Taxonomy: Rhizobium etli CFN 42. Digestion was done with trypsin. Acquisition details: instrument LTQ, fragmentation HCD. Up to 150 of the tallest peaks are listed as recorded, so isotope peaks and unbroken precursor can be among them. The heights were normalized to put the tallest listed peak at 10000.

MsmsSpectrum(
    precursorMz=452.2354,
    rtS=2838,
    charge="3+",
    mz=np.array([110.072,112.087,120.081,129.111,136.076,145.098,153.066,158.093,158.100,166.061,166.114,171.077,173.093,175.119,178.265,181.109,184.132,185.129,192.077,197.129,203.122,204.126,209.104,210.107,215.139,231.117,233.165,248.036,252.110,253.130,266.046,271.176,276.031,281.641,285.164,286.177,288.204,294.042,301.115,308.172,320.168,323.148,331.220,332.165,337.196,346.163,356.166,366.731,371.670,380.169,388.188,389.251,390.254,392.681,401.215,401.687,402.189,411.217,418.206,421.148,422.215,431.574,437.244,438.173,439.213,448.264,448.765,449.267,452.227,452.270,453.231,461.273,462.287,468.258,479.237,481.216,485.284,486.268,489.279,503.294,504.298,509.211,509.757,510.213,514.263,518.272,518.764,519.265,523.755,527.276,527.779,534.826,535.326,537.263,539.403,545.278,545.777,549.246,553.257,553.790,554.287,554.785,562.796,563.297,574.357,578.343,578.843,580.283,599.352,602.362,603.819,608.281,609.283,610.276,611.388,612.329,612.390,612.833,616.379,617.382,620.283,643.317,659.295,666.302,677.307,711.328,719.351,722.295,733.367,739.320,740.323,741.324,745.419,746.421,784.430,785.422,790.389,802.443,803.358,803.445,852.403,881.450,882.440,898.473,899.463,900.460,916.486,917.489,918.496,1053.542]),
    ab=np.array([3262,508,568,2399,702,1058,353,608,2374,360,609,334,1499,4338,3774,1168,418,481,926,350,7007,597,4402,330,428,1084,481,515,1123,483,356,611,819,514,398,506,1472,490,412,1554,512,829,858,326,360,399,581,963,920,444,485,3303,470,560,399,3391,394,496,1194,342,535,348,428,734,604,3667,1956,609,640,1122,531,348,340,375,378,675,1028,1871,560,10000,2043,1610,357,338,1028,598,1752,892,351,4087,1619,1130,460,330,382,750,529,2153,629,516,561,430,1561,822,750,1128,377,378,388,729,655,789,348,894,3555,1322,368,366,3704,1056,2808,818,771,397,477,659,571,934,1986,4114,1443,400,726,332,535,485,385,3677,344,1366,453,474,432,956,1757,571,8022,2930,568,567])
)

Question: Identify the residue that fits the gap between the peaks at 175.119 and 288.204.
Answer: The residue mass of leucine or isoleucine (L/I) is 113.084, which matches the gap of 113.085.

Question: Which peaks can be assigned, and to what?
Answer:
* 175.12 = y1 +R
* 288.20 = y2 +L
* 389.25 = y3 +T
* 503.29 = y4 +N
* 616.38 = y5 +I
* 745.42 = y6 +E
* 802.44 = y7 +G
* 916.49 = y8 +N
* 1053.54 = y9 +H
* 527.28 = y9++
* 562.80 = y10++ +A
* 612.33 = y11++ +V
* 231.12 = b2 +MV
* 439.21 = b4 +AH
* 553.26 = b5 +N
* 610.28 = b6 +G
* 739.32 = b7 +E
* 852.40 = b8 +I
* 158.09 = y1-NH3
* 271.18 = y2-NH3
* 485.28 = y4-H2O
* 486.27 = y4-NH3
* 599.35 = y5-NH3
* 784.43 = y7-H2O
* 785.42 = y7-NH3
* 898.47 = y8-H2O
* 899.46 = y8-NH3
* 518.27 = y9-H2O++
* 518.76 = y9-NH3++
* 553.79 = y10-H2O++
* 554.29 = y10-NH3++
* 603.82 = y11-NH3++
* 722.30 = b7-NH3
* 203.12 = a2
* 411.22 = a4
* 711.33 = a7
* 181.11 = internal AH-CO
* 197.13 = internal TL-H2O
* 209.10 = internal AH
* 215.14 = internal TL
* 252.11 = internal HN
* 301.12 = internal NGE
* 308.17 = internal VAH
* 323.15 = internal AHN
* 380.17 = internal AHNG
* 422.22 = internal VAHN
* 438.17 = internal HNGE
* 110.07 = Imm-H
* 112.09 = Imm-R-NH3
* 204.13 = a2 isotope
* 210.11 = internal AH isotope
* 390.25 = y3 isotope
* 504.30 = y4 isotope
* 519.27 = y9-NH3++ isotope
* 527.78 = y9++ isotope
* 554.79 = y10-NH3++ isotope
* 563.30 = y10++ isotope
* 612.83 = y11++ isotope
* 617.38 = y5 isotope
* 740.32 = b7 isotope
* 741.32 = b7 2nd isotope
* 746.42 = y6 isotope
* 803.45 = y7 isotope
* 900.46 = y8-NH3 isotope
* 917.49 = y8 isotope
* 918.50 = y8 2nd isotope

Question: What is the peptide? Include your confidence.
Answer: MVAHNGEINTLR
Estimated confidence: secure
Other candidates: n/a
Probably co-isolated: TALAMGADR [z=2] - b2 173.09, b3 286.18, y4 418.21, b6 545.28, y5 549.25, y6 620.28, y7 733.37